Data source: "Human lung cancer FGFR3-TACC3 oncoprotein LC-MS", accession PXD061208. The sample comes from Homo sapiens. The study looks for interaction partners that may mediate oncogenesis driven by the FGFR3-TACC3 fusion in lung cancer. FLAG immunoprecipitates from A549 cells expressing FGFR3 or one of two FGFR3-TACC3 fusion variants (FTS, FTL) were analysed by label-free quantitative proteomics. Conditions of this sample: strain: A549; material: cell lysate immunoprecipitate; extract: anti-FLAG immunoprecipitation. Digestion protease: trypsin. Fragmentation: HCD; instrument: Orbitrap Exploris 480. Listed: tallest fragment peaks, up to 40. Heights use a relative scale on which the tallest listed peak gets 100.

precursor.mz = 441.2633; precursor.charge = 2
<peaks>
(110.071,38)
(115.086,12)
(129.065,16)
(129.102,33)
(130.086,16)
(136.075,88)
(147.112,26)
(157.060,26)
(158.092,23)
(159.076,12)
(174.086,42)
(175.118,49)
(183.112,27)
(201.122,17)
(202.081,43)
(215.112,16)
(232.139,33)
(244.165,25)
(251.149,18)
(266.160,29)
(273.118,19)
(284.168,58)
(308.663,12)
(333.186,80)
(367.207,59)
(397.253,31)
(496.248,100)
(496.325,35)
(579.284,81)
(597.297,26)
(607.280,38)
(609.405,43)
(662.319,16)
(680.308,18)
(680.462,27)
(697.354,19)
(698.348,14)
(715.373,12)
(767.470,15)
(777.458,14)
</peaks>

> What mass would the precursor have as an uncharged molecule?
The expression (m/z − 1.00728) × 2 evaluates to 880.512 Da.

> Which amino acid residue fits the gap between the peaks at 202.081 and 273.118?
They sit 71.037 apart, and that matches alanine (A) (residue mass 71.037).

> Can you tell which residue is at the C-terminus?
Lysine, symbol K.

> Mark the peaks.
y1 +K at 147.112 | y2 +H at 284.168 | y3 +I at 397.253 | y4 +V at 496.325 | y5 +L at 609.405 | y7 +SA at 767.470 | b2 +NS at 202.081 | b3 +A at 273.118 | y1-H2O at 129.102 | y1-NH3 at 130.086 | y2-H2O at 266.160 | a2 at 174.086 | immonium H at 110.071

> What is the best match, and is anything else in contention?
NSALVIHK
Conf.: 99%
Not ruled out: none

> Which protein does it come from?
Zinc finger protein 600 (ZNF600, Q6ZNG1), residues 258 to 265; number of other genes with the same peptide: 5.

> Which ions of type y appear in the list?
y1, y2, y3, y4, y5 and y7.

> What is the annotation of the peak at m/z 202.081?
You are looking at b2 at m/z 202.081, which corresponds to the first 2 residues (NS), charge 1+.